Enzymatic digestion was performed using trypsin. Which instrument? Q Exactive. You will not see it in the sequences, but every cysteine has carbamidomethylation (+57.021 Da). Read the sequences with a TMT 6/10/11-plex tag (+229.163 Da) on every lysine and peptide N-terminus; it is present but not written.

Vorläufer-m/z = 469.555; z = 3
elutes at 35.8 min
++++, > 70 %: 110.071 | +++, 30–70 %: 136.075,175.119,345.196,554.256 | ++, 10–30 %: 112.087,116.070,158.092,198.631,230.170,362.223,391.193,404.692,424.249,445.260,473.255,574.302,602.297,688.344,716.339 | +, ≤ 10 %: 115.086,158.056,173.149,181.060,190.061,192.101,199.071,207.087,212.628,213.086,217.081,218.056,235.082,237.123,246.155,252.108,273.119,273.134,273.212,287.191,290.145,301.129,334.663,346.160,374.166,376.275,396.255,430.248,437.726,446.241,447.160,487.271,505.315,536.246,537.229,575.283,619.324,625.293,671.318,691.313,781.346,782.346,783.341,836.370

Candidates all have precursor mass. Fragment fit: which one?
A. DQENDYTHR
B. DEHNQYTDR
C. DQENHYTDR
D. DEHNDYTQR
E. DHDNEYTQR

C.

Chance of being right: 99%
Ions assigned:
- y1, 175.119
- y2, 290.145
- y3, 391.193
- y4, 554.256
- y5, 691.313
- y5^2, 346.160
- b1, 345.196
- b2, 473.255
- b3, 602.297
- b4, 716.339
- y1-NH3, 158.092
- y2-NH3, 273.119
- y3-NH3, 374.166
- y4-H2O, 536.246
- y4-NH3, 537.229
- b5-NH3, 836.370
- a2, 445.260
- a3, 574.302
- a4, 688.344
- internal TD-H2O, 199.071
- internal TD, 217.081
- internal NH, 252.108
- internal HY-CO, 273.134
- internal HY, 301.129
- immonium H, 110.071
- immonium R-NH3, 112.087
- immonium Y, 136.075
- tag ion, 230.170